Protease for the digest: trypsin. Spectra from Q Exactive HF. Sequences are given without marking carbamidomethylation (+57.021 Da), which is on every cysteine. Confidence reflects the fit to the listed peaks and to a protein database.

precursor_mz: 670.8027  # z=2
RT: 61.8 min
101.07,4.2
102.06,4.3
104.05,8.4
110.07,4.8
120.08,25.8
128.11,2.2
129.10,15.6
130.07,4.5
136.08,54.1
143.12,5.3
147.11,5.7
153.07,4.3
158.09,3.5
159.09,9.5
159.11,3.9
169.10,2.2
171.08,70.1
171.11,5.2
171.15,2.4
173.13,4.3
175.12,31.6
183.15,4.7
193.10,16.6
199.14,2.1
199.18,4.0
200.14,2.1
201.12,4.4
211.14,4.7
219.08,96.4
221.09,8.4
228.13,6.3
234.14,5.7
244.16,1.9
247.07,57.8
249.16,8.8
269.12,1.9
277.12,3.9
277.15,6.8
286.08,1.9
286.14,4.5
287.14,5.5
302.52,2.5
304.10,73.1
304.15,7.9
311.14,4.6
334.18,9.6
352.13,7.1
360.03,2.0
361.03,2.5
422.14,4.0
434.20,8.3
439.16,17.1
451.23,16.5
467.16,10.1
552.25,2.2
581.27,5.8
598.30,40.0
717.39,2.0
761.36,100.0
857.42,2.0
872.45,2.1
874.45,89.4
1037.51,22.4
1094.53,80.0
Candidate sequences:
  DMGYLYFFER [confident, 99%]
PTMs: none
Molecular formula: C64H85N13O17S
Backbone bonds with an ion: 7 of 9
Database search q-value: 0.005
Neutral mass: 1339.591 Da
Termini: one end was not made by the enzyme
Fragment ions:
imm(E): 102.06
imm(M): 104.05
imm(F): 120.08
imm(Y): 136.08
y1-NH3: 158.09
y1: 175.12
GY-CO internal: 193.10
a2: 219.08
GY internal: 221.09
b2: 247.07
YL-CO internal: 249.16
FE internal: 277.12
YL internal: 277.15
b3-H2O: 286.08
y2-NH3: 287.14
b3: 304.10
YF internal: 311.14
GYL internal: 334.18
MGY internal: 352.13
y3-NH3: 434.20
a4: 439.16
y3: 451.23
b4: 467.16
y4-NH3: 581.27
y4: 598.30
y5: 761.36
y6-NH3: 857.42
y6: 874.45
y7: 1037.51
y8: 1094.53